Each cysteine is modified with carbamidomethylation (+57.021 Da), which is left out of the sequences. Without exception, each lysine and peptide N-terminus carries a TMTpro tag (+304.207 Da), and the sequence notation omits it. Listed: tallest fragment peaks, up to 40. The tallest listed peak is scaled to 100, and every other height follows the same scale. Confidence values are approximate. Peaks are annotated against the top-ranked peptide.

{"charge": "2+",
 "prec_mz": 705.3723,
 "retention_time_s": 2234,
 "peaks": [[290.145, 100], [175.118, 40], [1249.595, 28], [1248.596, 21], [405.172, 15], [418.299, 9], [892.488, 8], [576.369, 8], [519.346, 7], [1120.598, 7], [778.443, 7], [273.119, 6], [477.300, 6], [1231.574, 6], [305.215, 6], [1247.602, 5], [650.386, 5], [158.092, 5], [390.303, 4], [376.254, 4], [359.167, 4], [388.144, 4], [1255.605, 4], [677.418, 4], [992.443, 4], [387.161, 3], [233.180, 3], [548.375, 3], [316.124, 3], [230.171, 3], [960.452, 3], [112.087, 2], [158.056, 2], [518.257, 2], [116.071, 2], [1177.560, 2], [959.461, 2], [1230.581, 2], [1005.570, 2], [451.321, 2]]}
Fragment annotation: imm R-NH3 = 112.087, y1-NH3 = 158.092, y1 = 175.118, y2-NH3 = 273.119, y2 = 290.145, intact tag = 305.215, y3-H2O = 387.161, y3-NH3 = 388.144, a1 = 390.303, y3 = 405.172, b1 = 418.299, y4 = 518.257, b2 = 519.346, b3 = 650.386, b4 = 778.443, b5 = 892.488, y8 = 992.443, b6 = 1005.570, b7 = 1120.598
Putative peptide: LTMQNLN(+0.98)DR, probability 80% or ITMQNLN(+0.98)DR, probability 20%
The sequence fits with Ile and with Leu.
Precursor neutral mass: 1408.730 Da

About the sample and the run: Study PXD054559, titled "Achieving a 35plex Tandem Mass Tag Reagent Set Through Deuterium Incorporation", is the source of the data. The sample derives from Homo sapiens. Sample conditions: material: cells. Peptides were produced with trypsin as the protease. Ion dissociation was performed by HCD.